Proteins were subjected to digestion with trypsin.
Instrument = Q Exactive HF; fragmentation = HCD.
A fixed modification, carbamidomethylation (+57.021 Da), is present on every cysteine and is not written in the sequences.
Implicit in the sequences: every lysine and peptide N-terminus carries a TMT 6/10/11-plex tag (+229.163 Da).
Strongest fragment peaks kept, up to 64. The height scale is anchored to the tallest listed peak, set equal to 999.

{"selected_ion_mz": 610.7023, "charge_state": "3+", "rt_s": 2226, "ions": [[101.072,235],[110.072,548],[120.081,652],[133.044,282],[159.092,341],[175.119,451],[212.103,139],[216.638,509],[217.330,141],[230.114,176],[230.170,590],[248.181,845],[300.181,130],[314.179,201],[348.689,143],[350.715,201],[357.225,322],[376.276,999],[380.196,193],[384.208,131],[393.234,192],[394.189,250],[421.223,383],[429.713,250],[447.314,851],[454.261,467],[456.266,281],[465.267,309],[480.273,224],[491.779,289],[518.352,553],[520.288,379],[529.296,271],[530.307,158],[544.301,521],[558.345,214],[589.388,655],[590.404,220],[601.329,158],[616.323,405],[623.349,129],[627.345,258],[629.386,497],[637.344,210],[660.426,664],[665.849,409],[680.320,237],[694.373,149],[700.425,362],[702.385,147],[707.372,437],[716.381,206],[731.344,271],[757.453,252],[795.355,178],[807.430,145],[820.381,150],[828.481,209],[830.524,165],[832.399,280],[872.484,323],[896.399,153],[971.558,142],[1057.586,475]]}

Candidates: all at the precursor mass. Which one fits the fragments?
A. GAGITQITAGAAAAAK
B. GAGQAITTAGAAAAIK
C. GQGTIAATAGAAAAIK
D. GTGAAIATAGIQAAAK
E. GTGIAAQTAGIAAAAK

E, peptide GTGIAAQTAGIAAAAK. How many b and y ions match? 8 for A, 4 for B, 6 for C, 6 for D and 11 for E.

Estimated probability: 0.99
Annotation: Imm-Q 101.072, internal-TAG-H2O 212.103, internal-TAG 230.114, intact tag 230.170, y1 376.276, y2 447.314, y3 518.352, b4 558.345, y4 589.388, b5 629.386, y5 660.426, b6 700.425, b7 828.481, y7 830.524, b10 1057.586